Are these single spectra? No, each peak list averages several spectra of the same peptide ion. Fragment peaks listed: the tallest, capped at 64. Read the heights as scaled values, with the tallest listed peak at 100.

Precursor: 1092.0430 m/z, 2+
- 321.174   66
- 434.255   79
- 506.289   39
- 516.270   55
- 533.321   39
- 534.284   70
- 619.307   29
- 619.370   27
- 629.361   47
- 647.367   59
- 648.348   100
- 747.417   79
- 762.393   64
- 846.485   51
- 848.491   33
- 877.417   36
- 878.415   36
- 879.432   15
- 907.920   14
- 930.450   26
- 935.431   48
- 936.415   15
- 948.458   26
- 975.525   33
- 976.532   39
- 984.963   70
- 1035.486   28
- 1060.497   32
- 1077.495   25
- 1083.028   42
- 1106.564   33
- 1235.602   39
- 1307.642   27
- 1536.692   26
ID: LTVGYLDDAEMEVVDVLSSK
Confidence: 0.99
Formula: C95H155N21O35S | Calculated monoisotopic mass: 2182.0715 Da | Matched intensity: 90% | Bond coverage: 16 of 19 | Order not shown by the fragments: G4-Y5, S18-K20
Interpreted peaks:
- 321.174: y3
- 434.255: y4
- 506.289: a5
- 516.270: b5-18
- 533.321: y5
- 534.284: b5
- 619.370: a6
- 629.361: b6-18
- 647.367: b6
- 648.348: y6
- 747.417: y7
- 762.393: b7
- 846.485: y8
- 877.417: b8
- 878.415: b8 isotope
- 879.432: b8 2nd isotope
- 930.450: b9-18
- 935.431: y17^2+
- 948.458: b9
- 975.525: y9
- 976.532: y9 isotope
- 984.963: y18^2+
- 1035.486: y19^2+
- 1077.495: b10
- 1083.028: precursor-18^2+
- 1106.564: y10
- 1235.602: y11
- 1536.692: y14

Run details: Biological source: Zea mays. Fragmentation method: CID.